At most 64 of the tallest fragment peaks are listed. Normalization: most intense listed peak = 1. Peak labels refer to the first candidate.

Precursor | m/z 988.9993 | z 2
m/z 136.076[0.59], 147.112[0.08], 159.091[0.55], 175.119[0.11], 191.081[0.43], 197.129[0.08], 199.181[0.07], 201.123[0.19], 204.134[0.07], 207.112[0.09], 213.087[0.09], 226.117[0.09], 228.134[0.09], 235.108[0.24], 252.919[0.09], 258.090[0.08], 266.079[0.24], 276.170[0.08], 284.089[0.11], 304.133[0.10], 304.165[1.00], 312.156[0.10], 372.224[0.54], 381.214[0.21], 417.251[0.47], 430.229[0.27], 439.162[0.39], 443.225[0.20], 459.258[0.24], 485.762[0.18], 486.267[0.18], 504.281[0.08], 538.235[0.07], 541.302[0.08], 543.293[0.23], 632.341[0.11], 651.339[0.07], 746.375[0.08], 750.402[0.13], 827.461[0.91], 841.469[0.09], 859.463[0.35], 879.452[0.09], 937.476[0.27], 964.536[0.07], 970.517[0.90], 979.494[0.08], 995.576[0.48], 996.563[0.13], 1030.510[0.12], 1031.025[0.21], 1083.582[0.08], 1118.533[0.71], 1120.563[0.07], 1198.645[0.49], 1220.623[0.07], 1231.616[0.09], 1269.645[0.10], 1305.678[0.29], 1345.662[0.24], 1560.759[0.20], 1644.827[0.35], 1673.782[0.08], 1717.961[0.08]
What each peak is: 147.112 (y1 +K), 372.224 (y4 +PGA), 459.258 (y5 +S), 827.461 (y9), 1118.533 (y11 +MC(cam)), 1231.616 (y12 +I), 1345.662 (y13 +N), 1560.759 (y16 +SGA), 191.081 (b1 +(carb)-F), 304.165 (b2 +I), 417.251 (b3 +L), 504.281 (b4 +S), 632.341 (b6 +GA), 746.375 (b7 +N), 859.463 (b8 +I), 201.123 (y2-NH3), 486.267 (b4-H2O), 543.293 (b5-H2O), 276.170 (a2), 226.117 (PGA internal), 228.134 (NI internal), 258.090 (C(cam)P internal)
Peptide candidates:
1) (carb)-FILSGANIMC(cam)PGLTSPGAK (strong)
Elemental formula: C86H141N23O26S2 | Calculated monoisotopic mass: 1975.9860 Da | Error: -1.0 ppm | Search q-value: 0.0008 | Organism: Nematostella vectensis | Precursor neutral mass: 1975.984 Da | Order not fixed by the main ion series: G5-A6, M9-C10, P11-T14, P16-A18

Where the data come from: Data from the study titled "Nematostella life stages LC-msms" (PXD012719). The sample derives from Nematostella vectensis. Digestion of the proteins employed trypsin. MS instrument: Q Exactive. The peak lists were processed by MaxQuant, which moves fragments of known charge to their 1+ m/z.